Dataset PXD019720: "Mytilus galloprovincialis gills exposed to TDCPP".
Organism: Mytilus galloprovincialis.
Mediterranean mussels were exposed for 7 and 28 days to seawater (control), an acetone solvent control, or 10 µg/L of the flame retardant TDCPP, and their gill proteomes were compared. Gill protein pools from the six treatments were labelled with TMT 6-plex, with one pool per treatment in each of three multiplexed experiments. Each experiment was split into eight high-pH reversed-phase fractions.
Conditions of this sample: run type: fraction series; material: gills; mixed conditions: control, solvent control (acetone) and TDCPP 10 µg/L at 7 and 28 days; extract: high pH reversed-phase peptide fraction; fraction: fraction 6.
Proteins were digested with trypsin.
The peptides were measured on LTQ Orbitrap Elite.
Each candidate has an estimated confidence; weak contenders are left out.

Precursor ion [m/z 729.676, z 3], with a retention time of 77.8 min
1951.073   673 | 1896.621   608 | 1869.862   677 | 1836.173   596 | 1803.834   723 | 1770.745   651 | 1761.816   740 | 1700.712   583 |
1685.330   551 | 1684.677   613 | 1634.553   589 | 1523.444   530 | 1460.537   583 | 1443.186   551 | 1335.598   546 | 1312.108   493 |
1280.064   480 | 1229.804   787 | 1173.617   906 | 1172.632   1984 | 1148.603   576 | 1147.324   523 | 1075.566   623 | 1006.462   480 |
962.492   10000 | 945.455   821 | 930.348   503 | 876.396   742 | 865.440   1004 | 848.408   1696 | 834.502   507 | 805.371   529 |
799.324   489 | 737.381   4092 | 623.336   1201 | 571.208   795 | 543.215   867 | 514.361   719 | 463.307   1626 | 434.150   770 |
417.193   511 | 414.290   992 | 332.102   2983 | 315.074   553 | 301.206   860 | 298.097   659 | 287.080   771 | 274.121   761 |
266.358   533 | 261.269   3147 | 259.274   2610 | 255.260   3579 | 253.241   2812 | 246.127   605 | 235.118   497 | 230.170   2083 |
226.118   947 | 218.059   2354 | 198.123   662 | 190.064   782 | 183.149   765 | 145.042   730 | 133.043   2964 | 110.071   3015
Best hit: C[Carbamidomethyl]GNIC[Carbamidomethyl]LC[Carbamidomethyl]HPIPQNC[Carbamidomethyl]SK[TMT6plex]
Reliability: 99%
Other candidates: none in contention
Share of listed intensity explained: 55%
Bonds covered: 9 of 15
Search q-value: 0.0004
Protein: Uncharacterized protein (MGAL_10B077385, A0A8B6BXB2)
Residues: 71-86
Residues whose order the peaks leave open: C1-G2, I4-H8, S15-K16
Ion assignments: 110.071: imm H, 133.043: a1, 190.064: a2, 198.123: PQ-CO internal, 218.059: b2, 226.118: PQ internal, 230.170: cleaved tag, 235.118: HP internal, 246.127: IC[Carbamidomethyl]-CO internal, 274.121: IC[Carbamidomethyl] internal, 298.097: C[Carbamidomethyl]H internal, 315.074: b3-NH3, 332.102: b3, 434.150: C[Carbamidomethyl]LC[Carbamidomethyl] internal, 463.307: y2, 571.208: C[Carbamidomethyl]LC[Carbamidomethyl]H internal, 623.336: y3, 737.381: y4, 848.408: y5-NH3, 865.440: y5, 945.455: y6-NH3, 962.492: y6, 1075.566: y7, 1172.632: y8